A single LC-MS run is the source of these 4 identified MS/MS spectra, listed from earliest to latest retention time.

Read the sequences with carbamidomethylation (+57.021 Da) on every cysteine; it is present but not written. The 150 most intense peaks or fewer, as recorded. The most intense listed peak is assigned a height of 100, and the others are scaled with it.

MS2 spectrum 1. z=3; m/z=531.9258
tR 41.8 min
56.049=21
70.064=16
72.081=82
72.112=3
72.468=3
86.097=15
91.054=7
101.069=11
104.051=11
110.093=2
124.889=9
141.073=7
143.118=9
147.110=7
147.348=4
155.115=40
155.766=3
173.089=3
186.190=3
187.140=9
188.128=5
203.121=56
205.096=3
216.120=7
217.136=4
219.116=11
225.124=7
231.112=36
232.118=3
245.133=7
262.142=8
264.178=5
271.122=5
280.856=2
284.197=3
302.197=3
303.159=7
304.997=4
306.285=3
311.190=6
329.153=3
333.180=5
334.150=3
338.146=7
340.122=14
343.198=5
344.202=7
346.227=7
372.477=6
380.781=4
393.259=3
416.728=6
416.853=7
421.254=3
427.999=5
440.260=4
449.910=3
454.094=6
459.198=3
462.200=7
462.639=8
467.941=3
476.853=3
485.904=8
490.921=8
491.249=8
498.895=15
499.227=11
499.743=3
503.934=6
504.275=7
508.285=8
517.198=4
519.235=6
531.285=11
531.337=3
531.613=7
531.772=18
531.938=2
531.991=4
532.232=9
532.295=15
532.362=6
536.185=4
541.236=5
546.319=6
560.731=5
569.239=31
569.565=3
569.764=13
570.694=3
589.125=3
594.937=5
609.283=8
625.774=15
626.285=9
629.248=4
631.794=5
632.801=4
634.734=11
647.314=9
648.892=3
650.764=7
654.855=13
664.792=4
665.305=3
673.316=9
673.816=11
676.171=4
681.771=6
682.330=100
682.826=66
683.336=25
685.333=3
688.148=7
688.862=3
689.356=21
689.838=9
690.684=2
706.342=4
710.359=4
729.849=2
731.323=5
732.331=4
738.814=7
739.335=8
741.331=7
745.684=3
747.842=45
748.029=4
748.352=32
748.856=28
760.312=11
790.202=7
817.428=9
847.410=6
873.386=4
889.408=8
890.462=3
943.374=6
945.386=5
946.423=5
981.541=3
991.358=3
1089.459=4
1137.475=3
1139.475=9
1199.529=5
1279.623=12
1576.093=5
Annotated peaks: immonium V 72.081, immonium L/I 86.097, immonium Q 101.069, immonium M 104.051, y1 147.110, a2 203.121, b2 231.112, b2+i 232.118, y2 262.142, internal LLG 284.197, internal HSD 340.122, b3 344.202, internal LLGH 421.254, y13(3+) 498.895, y13(3+)+i 499.227, y10-NH3(2+) 560.731, y10(2+) 569.239, y11(2+) 625.774, y12-H2O(2+) 673.316, y12-NH3(2+) 673.816, y12(2+) 682.330, y12(2+)+i 682.826, y13-NH3(2+) 739.335, y6 741.331, y13(2+) 747.842, y8 943.374, y10 1137.475
Match: VMLLGHSDSYTQDK (probable, 90%)
Formula: C68H108N18O24S; Cleavages seen: 8 of 13; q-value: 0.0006; Order not fixed by the main ion series: G5-H6, S7-D8, S9-Q12

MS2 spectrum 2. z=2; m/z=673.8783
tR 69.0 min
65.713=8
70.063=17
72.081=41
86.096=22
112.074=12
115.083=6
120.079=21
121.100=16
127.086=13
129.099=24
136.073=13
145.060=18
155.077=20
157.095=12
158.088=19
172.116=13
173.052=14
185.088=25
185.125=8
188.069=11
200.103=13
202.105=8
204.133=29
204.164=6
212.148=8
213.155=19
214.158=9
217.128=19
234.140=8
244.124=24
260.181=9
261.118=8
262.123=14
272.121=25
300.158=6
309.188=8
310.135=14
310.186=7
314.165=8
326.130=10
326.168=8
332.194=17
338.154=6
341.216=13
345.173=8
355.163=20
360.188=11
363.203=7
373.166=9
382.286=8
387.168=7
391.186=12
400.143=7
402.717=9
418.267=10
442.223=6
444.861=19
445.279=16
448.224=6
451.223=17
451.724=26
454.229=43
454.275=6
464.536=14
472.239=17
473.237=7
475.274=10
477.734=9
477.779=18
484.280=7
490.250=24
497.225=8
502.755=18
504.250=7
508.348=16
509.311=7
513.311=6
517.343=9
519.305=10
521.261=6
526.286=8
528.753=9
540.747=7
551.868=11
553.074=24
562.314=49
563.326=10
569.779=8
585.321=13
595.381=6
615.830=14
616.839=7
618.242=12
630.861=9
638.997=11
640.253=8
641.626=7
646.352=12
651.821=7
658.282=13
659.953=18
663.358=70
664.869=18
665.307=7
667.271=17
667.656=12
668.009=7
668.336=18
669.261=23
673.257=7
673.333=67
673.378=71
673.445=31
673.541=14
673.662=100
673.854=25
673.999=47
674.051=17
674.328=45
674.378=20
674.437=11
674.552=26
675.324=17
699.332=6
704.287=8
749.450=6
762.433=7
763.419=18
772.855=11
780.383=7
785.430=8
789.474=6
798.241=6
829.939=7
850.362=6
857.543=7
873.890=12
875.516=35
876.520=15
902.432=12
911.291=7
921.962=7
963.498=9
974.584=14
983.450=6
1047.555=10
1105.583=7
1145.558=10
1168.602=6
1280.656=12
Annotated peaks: immonium V 72.081, immonium L/I 86.096, a2 145.060, b2 173.052, y2 204.133, a3 244.124, b3 272.121, a4 345.173, b4-H2O 355.163, b4 373.166, y4 418.267, b5-H2O 454.229, b5 472.239, y6 562.314, b6 585.321, y7-NH3 646.352, y7 663.358, p-H2O(2+) 664.869, y8 762.433, b8 785.430, y9 875.516, y9+i 876.520, y10 974.584
Match: DGVTVLVTGSLTGK (secure, 99%)
Formula: C58H103N15O21; Cleavages seen: 9 of 13; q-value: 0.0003; Order not fixed by the main ion series: D1-G2, G9-S10, L11-T12, G13-K14

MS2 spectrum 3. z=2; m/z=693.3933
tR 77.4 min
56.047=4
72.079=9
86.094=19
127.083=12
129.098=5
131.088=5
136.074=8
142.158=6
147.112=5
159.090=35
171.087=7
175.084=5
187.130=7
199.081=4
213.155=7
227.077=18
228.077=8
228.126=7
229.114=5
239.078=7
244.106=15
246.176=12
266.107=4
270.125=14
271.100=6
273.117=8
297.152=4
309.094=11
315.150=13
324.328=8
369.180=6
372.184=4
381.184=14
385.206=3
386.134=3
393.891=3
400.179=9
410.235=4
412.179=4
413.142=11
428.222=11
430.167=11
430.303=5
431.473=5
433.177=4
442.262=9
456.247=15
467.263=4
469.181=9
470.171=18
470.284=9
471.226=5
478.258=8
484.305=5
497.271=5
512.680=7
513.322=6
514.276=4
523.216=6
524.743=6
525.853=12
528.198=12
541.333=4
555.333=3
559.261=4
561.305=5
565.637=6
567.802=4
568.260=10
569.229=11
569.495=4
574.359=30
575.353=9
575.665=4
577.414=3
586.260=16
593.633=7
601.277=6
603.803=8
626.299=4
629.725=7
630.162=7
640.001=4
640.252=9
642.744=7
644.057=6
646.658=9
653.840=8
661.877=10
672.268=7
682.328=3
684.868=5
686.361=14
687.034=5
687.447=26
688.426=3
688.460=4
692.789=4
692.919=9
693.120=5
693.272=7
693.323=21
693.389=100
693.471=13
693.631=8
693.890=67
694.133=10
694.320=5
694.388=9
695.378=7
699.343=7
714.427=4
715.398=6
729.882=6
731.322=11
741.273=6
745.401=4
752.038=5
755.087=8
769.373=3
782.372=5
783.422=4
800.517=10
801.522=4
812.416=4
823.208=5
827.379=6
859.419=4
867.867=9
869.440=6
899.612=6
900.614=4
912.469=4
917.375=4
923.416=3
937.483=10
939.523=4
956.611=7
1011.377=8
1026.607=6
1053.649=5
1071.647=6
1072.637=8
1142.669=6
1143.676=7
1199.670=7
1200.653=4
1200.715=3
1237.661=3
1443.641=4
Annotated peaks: immonium V 72.079, immonium L/I 86.094, y1 147.112, immonium W 159.090, b2 244.106, y2 246.176, b3 315.150, internal DGVI 385.206, b4 430.167, y4 430.303, b5-H2O 469.181, b6-H2O 568.260, y6 574.359, b6 586.260, p-NH3(2+) 684.868, y7 687.447, p(2+) 693.389, p(2+)+i 693.890, p(2+)+2i 694.388, b7 699.343, y8 800.517, y8+i 801.522, b8 812.416, b9 869.440, y10 956.611, y11-H2O 1053.649, y11 1071.647, y12 1142.669, y12+i 1143.676
Match: WGADGVIIGSAIVK (secure, 99%)
Formula: C64H104N16O18; Cleavages seen: 10 of 13; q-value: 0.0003; Order not fixed by the main ion series: W1-G2, G5-V6, A11-I12

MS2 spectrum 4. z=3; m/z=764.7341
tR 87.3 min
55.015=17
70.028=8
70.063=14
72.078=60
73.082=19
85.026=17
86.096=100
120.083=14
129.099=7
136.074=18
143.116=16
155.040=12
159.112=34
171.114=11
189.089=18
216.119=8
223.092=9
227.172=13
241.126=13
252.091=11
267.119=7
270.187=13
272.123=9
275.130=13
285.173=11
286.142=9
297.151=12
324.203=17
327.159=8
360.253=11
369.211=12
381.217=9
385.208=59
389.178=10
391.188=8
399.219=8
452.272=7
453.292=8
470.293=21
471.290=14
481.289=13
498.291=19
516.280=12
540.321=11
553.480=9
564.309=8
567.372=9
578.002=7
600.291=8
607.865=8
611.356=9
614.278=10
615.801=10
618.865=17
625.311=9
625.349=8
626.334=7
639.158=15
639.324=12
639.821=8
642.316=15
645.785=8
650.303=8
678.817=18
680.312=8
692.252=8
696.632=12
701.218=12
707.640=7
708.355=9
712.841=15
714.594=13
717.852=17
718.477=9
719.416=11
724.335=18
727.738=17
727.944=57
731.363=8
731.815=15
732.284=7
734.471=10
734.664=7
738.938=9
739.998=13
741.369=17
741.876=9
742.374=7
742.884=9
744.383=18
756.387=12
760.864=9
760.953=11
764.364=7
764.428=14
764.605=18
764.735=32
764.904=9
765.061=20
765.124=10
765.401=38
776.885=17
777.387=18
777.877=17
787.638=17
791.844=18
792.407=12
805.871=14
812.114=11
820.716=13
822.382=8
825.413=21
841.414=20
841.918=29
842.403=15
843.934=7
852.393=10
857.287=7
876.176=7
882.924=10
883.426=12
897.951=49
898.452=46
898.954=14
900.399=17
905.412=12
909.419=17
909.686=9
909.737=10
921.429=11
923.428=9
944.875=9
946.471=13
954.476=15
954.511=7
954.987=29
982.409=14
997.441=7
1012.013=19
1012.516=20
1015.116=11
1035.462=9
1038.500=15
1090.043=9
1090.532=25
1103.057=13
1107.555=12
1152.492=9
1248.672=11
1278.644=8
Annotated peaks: immonium P 70.063, immonium V 72.078, immonium L/I 86.096, immonium F 120.083, a2 143.116, y3(2+) 159.112, b2 171.114, b3 270.187, internal GVD 272.123, b4 385.208, b5 498.291, y12(2+) 639.324, y12(2+)+i 639.821, y6 708.355, y14(2+) 741.369, y14(2+)+i 741.876, y14(2+)+2i 742.374, p(3+) 764.735, y15(2+) 776.885, y15(2+)+i 777.387, y16(2+) 841.414, b17-NH3(2+) 841.918, y17(2+) 897.951, y17(2+)+i 898.452, y17(2+)+2i 898.954, y18(2+) 954.476, y19(2+) 1012.013, y19(2+)+i 1012.516, y9 1038.500, y21(2+) 1090.043
Match: LGVDIIEAGFPAASKDDFEAVK (probable, 90%)
Formula: C104H162N24O34; Cleavages seen: 12 of 21; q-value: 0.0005; Order not fixed by the main ion series: G9-F10, P11-A13, S14-D16, D17-E19, A20-K22

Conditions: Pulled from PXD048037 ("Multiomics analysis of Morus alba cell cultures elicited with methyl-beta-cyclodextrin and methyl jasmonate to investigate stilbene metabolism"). The specimen is from Morus alba. Sample conditions: material: suspension culture cells; extract: total protein, phenol extraction, tryptic digest. The protease used was trypsin. Spectra from 6550 iFunnel Q-TOF LC/MS, fragmentation method CID.